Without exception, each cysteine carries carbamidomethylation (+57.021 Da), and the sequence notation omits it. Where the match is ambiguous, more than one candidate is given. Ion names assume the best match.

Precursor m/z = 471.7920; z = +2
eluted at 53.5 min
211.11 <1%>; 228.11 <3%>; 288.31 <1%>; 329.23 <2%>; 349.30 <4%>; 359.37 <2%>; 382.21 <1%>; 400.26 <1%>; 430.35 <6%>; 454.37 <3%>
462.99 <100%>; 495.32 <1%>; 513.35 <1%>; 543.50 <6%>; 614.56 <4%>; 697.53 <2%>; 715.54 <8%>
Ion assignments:
228.11  b2
288.31  y2
329.23  b3
349.30  y7-H2O++
359.37  y3
400.26  b4
430.35  y4
462.99  precursor-H2O++
495.32  b5-H2O
513.35  b5
543.50  y5
614.56  y6
697.53  y7-H2O
715.54  y7
Peptide call: LNTAIAAIR, probability 99%
PTMs: none
Formula: C41H75N13O12
Calculated monoisotopic mass: 941.5658 Da
Bonds covered: 6 of 8
Precursor neutral mass: 941.569 Da

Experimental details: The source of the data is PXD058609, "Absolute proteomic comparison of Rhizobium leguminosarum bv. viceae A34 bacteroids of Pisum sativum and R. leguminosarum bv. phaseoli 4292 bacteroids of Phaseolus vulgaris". Sample conditions: material: root nodule bacteroids. Proteolytic enzyme: trypsin. Acquired on LTQ Orbitrap with CID. Fragment tolerance: 0.5 m/z.